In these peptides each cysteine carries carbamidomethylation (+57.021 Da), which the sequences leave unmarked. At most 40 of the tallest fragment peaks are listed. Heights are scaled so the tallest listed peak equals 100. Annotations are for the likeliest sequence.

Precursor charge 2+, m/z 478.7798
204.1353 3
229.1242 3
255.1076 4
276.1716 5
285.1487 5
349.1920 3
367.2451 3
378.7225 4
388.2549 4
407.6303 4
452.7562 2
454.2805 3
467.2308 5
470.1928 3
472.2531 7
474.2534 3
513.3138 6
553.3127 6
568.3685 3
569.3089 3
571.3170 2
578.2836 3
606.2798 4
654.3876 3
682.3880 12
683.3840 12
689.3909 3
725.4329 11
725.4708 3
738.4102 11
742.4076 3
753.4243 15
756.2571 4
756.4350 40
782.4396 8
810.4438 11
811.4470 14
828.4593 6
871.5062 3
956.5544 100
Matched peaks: {"204.14": "y2", "367.25": "RPL internal", "378.72": "y7^2", "388.25": "y4", "472.25": "b4", "569.31": "b5", "682.39": "b6", "725.43": "a7", "753.42": "b7", "756.44": "y7", "810.44": "b8", "956.55": "p"}
Proposed sequence: SLDRPLAGK (confidence 99%)
Modified residues: none; Calculated monoisotopic mass: 955.5451 Da; Share of listed intensity explained: 61%; Bonds covered: 6 of 8; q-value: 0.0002; Protein match: Penicillin-binding protein 1A (BruAb1_0926, Q57DJ4); Residues: 674-682; Organism: Brucella abortus; Observed mass: 955.545 Da

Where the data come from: The biological source of the sample is Brucella abortus. Sample details: material: cell lysate; extract: Strep-tag affinity pull-down of MpcA (MagStrep XT beads). The peptides come from proteins digested with trypsin. Spectra from timsTOF Pro.